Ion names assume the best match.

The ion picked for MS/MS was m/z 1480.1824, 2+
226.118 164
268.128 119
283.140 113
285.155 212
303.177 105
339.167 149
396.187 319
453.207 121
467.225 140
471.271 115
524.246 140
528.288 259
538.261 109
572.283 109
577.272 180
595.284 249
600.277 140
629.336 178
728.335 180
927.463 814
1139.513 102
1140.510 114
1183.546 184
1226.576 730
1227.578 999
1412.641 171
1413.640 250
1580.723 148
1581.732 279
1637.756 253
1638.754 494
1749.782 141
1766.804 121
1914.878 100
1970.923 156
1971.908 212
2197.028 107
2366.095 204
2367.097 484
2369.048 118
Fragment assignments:
- 303.177: y3
- 471.271: y5
- 528.288: y6
- 629.336: y7
- 927.463: y10
- 1226.576: y13
- 1412.641: y15
- 1580.723: y17
- 1637.756: y18
- 268.128: b3
- 396.187: b5
- 467.225: b6
- 524.246: b7
- 595.284: b8
- 577.272: b8-H2O
- 226.118: internal PQ
- 283.140: internal GPQ
- 339.167: internal PP[Oxidation]GA
- 453.207: internal P[Oxidation]GPQG
- 600.277: internal P[Oxidation]GPQGF
- 1227.578: y13 iso1
- 1413.640: y15 iso1
- 1581.732: y17 iso1
- 1638.754: y18 iso1
Sequence: GPP[Oxidation]GAAGAP[Oxidation]GPQGFQGPAGEP[Oxidation]GEP[Oxidation]GQTGPAGAR (35%)
Precursor neutral mass: 2958.350 Da

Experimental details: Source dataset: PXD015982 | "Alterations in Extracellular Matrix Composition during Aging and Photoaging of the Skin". The sample was sourced from Homo sapiens. The study examines how intrinsic aging and photoaging change the proteomic composition of the human dermal extracellular matrix. Skin from six donors in two groups (likely young and aged) was sampled at the hip, the inner arm (sun-protected) and the forearm (sun-exposed). Each sample was split into sequential cellular, soluble ECM and insoluble ECM fractions, which were analysed separately. Sample conditions: material: skin, inner arm (sun-protected); extract: insoluble ECM fraction (CNBr digest). The peptides come from proteins digested with trypsin. Data acquired on LTQ Orbitrap Velos.